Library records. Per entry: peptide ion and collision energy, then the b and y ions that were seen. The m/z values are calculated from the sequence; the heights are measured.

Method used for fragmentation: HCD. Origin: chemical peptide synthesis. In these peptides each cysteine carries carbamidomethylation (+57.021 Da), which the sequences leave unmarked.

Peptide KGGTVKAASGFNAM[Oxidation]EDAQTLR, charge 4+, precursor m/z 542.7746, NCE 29
(175.119; 0.29) "y1"
(186.124; 0.21) "b2"
(259.158; 0.04) "y4^2+"
(288.203; 0.15) "y2"
(294.677; 0.02) "y5^2+"
(321.700; 0.04) "b7^2+"
(344.193; 0.02) "b4"
(357.219; 0.08) "b8^2+"
(373.537; 0.06) "b12^3+"
(389.251; 0.50) "y3"
(397.216; 0.15) "b13^3+"
(429.246; 0.19) "b10^2+"
(443.261; 0.21) "b5"
(446.227; 0.12) "b14^3+"
(489.242; 0.02) "b15^3+"
(490.229; 0.13) "y8^2+"
(502.780; 0.35) "b11^2+"
(517.309; 0.58) "y4"
(525.748; 0.06) "y9^2+"
(559.801; 1.00) "b12^2+"
(571.356; 0.08) "b6"
(588.346; 0.77) "y5"
(595.320; 1.00) "b13^2+"
(642.393; 0.06) "b7"
(668.838; 0.19) "b14^2+"
(703.373; 0.75) "y6"
(713.430; 0.06) "b8"
(733.359; 0.08) "b15^2+"
(790.872; 0.15) "b16^2+"
(832.416; 0.75) "y7"
(979.451; 0.06) "y8"

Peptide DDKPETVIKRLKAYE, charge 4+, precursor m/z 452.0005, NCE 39
(148.060; 1.00) "y1"
(231.061; 0.14) "b2"
(311.124; 0.52) "y2"
(359.156; 0.08) "b3"
(373.901; 0.05) "y9^3+"
(382.161; 0.05) "y3"
(454.272; 0.29) "y7^2+"
(456.209; 0.05) "b4"
(482.949; 0.23) "y12^3+"
(510.256; 0.06) "y4"
(510.814; 0.87) "y8^2+"
(525.647; 0.04) "y13^3+"
(560.348; 0.45) "y9^2+"
(585.251; 0.17) "b5"
(610.872; 0.46) "y10^2+"
(623.340; 0.04) "y5"
(675.393; 0.27) "y11^2+"
(686.299; 0.11) "b6"
(723.919; 0.35) "y12^2+"
(779.441; 0.18) "y6"
(907.536; 0.35) "y7"
(1020.620; 0.30) "y8"
(1119.688; 0.08) "y9"
(1220.736; 0.07) "y10"

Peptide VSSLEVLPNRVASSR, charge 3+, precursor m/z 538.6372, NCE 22
(187.108; 0.24) "b2"
(387.224; 0.04) "b4"
(443.746; 0.33) "y8^2+"
(500.288; 0.21) "y9^2+"
(516.266; 0.07) "b5"
(549.823; 0.42) "y10^2+"
(614.344; 0.74) "y11^2+"
(615.335; 0.11) "b6"
(670.886; 0.25) "y12^2+"
(714.402; 1.00) "y13^2+"
(728.419; 0.04) "b7"
(757.918; 0.58) "y14^2+"

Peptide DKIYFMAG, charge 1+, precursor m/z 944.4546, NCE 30
(147.076; 0.06) "y2"
(244.129; 0.90) "b2"
(278.117; 0.38) "y3"
(357.213; 1.00) "b3"
(425.185; 0.11) "y4"
(520.277; 0.75) "b4"
(667.345; 0.54) "b5"
(798.385; 0.45) "b6"
(869.423; 0.28) "b7"

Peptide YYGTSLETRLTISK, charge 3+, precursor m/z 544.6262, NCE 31
(147.113; 0.06) "y1"
(234.145; 0.13) "y2"
(327.134; 0.07) "b2"
(347.229; 0.03) "y3"
(384.155; 0.01) "b3"
(409.758; 0.02) "y7^2+"
(448.277; 0.01) "y4"
(530.822; 0.03) "y9^2+"
(574.338; 0.11) "y10^2+"
(624.862; 0.07) "y11^2+"
(653.372; 1.00) "y12^2+"
(734.904; 0.28) "y13^2+"
(818.509; 0.03) "y7"
(947.552; 0.04) "y8"
(1060.636; 0.02) "y9"
(1147.668; 0.02) "y10"